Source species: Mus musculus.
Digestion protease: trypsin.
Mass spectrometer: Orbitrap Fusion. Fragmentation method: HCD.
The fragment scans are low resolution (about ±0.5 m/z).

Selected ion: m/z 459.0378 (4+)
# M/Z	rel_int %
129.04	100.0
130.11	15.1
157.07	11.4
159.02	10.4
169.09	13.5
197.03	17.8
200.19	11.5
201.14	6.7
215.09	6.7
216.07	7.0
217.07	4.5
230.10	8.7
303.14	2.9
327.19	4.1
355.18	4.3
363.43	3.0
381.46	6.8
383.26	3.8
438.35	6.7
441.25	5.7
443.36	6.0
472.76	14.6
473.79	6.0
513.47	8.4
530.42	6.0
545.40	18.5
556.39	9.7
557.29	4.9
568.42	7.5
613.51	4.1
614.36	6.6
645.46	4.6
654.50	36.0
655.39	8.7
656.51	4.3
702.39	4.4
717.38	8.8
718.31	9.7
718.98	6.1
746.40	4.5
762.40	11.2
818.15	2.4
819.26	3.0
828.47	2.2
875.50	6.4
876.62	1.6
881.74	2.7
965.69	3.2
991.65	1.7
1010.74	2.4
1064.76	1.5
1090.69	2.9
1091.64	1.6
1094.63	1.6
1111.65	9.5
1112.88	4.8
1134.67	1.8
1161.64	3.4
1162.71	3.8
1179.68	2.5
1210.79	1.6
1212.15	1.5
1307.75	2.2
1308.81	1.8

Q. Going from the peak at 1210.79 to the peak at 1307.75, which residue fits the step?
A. Spacing 96.96 -> proline (P), residue mass 97.05.

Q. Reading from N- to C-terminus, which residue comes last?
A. Lysine (K)

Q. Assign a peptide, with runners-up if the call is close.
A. AKPTKPVTEVLRPVVAK
How sure: 99%

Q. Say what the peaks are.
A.
ion	m/z
y1-H2O+	129.04
y3++	159.02
b2+ or y2-H2O+	200.19
y5+	513.47
y15+++	545.40
y10++	556.39
y12-H2O++	645.46
y12++	654.50
y13++	718.31
y9+	1010.74
y10+	1111.65
y11+	1210.79
y12+	1307.75
y12+ isotope	1308.81